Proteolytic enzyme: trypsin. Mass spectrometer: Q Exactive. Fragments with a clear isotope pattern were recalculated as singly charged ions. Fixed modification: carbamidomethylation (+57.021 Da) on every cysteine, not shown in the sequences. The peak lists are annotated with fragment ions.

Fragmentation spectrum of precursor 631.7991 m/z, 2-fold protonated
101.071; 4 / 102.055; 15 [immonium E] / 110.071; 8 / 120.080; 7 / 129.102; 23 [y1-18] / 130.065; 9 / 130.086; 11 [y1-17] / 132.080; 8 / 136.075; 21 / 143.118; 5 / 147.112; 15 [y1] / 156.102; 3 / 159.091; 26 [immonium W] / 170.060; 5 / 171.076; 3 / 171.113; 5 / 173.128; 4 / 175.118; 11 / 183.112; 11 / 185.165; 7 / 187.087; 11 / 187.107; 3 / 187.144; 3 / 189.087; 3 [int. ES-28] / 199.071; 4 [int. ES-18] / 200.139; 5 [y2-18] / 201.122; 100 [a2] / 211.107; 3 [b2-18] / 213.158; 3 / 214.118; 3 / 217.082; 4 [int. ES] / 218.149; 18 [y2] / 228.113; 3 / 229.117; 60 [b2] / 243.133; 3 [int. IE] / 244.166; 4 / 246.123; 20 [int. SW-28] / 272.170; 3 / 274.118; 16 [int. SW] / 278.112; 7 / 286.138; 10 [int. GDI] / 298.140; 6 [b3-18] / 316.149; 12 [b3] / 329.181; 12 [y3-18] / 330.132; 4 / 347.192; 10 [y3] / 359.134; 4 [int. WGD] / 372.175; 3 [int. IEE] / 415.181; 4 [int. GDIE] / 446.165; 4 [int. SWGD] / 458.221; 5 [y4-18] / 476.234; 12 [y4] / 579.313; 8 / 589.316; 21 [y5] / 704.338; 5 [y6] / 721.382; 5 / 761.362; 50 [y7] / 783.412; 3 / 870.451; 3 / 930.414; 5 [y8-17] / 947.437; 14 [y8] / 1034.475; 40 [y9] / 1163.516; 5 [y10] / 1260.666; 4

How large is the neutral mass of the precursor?
1261.584 Da, the result of (m/z minus 1.00728) times 2.

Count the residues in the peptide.
Residue count: 11.

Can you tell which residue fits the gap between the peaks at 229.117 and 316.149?
The gap comes to 87.032. The residue that fits is serine (S), residue mass 87.032.

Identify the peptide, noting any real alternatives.
VESWGDIEEAK
Confidence in the match: 99%

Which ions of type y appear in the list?
y1, y2, y3, y4, y5, y6, y7, y8, y9 and y10.